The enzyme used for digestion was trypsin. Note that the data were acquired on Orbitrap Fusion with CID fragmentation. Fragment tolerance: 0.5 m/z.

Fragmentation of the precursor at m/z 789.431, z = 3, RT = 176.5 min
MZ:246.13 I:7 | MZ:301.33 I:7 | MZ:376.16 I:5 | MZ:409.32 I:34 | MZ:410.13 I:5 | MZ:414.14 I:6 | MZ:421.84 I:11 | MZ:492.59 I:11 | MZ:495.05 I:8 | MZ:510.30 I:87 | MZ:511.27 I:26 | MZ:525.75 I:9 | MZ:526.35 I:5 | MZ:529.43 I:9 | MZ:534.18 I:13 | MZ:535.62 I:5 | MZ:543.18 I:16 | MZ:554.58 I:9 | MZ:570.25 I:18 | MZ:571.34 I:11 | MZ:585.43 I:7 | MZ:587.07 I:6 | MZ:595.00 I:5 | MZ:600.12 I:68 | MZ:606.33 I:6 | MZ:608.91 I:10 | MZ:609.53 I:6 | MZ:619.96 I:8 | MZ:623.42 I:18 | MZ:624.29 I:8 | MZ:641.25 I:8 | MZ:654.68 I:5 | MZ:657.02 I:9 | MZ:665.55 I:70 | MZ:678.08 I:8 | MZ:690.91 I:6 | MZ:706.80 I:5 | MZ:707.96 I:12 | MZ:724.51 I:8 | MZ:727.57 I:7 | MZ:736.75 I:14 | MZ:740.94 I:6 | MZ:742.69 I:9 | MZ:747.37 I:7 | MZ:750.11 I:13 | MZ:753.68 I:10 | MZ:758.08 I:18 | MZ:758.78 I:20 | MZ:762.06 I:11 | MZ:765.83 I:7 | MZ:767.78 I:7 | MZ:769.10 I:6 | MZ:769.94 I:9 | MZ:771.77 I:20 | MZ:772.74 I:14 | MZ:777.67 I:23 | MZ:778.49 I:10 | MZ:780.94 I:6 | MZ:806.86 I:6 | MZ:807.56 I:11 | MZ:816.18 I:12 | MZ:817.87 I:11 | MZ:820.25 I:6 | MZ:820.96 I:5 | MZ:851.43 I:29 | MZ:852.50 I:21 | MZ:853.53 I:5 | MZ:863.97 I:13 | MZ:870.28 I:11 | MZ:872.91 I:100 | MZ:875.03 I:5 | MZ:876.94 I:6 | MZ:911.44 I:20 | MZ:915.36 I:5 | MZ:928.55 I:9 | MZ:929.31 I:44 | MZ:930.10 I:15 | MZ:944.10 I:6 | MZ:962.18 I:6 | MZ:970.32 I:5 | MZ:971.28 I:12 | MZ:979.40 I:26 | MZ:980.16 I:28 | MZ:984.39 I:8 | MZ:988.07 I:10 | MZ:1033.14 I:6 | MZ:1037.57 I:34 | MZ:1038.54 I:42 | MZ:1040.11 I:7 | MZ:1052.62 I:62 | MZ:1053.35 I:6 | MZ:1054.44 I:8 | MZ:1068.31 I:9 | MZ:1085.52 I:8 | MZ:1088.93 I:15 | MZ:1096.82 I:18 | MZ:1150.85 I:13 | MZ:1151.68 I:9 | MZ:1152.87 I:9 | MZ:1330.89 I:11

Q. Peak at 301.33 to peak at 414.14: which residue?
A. The gap equals 112.81 and corresponds to leucine or isoleucine (L/I), which has a residue mass of 113.08.

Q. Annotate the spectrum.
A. {"y2 +AR": 246.13, "y3 +Y": 409.32, "y4 +T": 510.30, "y5 +L": 623.42, "y7 +DI": 851.43, "y8 +W": 1037.57, "y9 +L": 1150.85, "b1 +(tmt)-A": 301.33, "b2 +I": 414.14, "b4 +GV": 570.25, "b10": 1085.52, "b11(2+) +M": 608.91, "b12(2+) +L": 665.55, "b13(2+) +W": 758.78, "b14(2+) +D": 816.18, "b15(2+) +I": 872.91, "b16(2+) +L": 929.31, "b19(2+) +TYA": 1096.82, "y5-NH3": 606.33, "b11-H2O(2+)": 600.12, "y3 M+1": 410.13, "y4 M+1": 511.27, "y5 M+1": 624.29, "y9 M+1": 1151.68}

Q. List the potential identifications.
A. (tmt)-AIGVSNVGGTMLWDILTYAR (0.99)

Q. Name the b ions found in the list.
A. b1, b2, b4, b10, b11, b12, b13, b14, b15, b16 and b19.